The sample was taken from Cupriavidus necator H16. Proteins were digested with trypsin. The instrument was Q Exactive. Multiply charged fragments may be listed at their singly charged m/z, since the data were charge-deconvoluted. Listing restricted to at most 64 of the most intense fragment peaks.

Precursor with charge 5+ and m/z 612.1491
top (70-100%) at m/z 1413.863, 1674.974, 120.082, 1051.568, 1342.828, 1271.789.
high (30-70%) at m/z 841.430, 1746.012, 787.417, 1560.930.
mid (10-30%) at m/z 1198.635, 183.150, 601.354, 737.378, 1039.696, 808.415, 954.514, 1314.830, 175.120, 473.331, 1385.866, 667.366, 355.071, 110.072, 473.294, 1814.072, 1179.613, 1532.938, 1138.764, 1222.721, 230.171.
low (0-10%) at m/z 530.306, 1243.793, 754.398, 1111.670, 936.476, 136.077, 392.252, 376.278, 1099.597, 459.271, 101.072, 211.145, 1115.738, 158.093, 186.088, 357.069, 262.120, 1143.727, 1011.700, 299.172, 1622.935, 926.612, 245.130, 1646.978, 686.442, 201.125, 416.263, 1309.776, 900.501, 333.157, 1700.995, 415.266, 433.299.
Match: (tmt)-RK(tmt)TEGLQAAFNAIFPISSHNGLAR (99%)
PTMs: a TMT 6/10/11-plex tag on the N-terminus and a TMT 6/10/11-plex tag on K2
Calculated monoisotopic mass: 3055.7085 Da
Precursor mass error: +0.2 ppm
Matched intensity: 75%
Bond coverage: 16 of 23
Species: Cupriavidus necator
Peak identities: Imm-Q at 101.072, Imm-H at 110.072, Imm-F at 120.082, y1-NH3 at 158.093, y1 at 175.120, internal PI-CO at 183.150, internal NA at 186.088, internal IS at 201.125, internal PI at 211.145, tag ion at 230.171, internal FP at 245.130, internal FN at 262.120, internal GLQ at 299.172, internal AFN at 333.157, y4 at 416.263, y5 at 530.306, y6 at 667.366, y7-NH3 at 737.378, y7 at 754.398, y8 at 841.430, y9 at 954.514, y10 at 1051.568, a6 at 1115.738, b6 at 1143.727, y11 at 1198.635, a7 at 1243.793, b7 at 1271.789, a8 at 1314.830, b8 at 1342.828, a9 at 1385.866, b9 at 1413.863, a10 at 1532.938, b10 at 1560.930, a11 at 1646.978, b11 at 1674.974, b12 at 1746.012